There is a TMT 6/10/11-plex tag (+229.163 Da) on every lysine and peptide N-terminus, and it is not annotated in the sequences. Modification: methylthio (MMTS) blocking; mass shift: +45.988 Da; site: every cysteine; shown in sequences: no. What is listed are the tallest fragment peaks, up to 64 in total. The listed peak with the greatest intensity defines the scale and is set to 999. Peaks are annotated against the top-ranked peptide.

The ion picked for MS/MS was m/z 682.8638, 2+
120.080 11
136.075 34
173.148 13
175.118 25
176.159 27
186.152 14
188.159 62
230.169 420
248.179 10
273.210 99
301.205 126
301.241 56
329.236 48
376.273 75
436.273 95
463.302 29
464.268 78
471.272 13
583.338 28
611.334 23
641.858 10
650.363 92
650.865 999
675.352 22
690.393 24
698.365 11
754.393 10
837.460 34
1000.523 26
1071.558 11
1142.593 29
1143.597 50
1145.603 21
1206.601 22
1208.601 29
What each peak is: 376.27 (y1+ +K) | 463.30 (y2+ +S) | 754.39 (y5+ +SGM(ox)) | 301.21 (b1+ +A) | 464.27 (b2+ +Y) | 611.33 (b3+ +F) | 698.37 (b4+ +S) | 690.39 (y5-CH4SO+) | 837.46 (y6-CH4SO+) | 1000.52 (y7-CH4SO+) | 273.21 (a1+) | 436.27 (a2+) | 583.34 (a3+) | 650.87 (p-CH4SO++) | 120.08 (imm F) | 136.08 (imm Y) | 230.17 (whole tag)
Potential peptides: {"AYFSGM(ox)SK": 0.99}
Mods: oxidation on M6; Calculated monoisotopic mass: 1363.7212 Da; Observed mass: 1363.713 Da

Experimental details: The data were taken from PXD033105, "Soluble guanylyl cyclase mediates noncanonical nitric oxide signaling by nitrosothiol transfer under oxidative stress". The study covers Mus musculus and Rattus norvegicus. Digestion of the proteins employed trypsin. The data come from Q Exactive HF.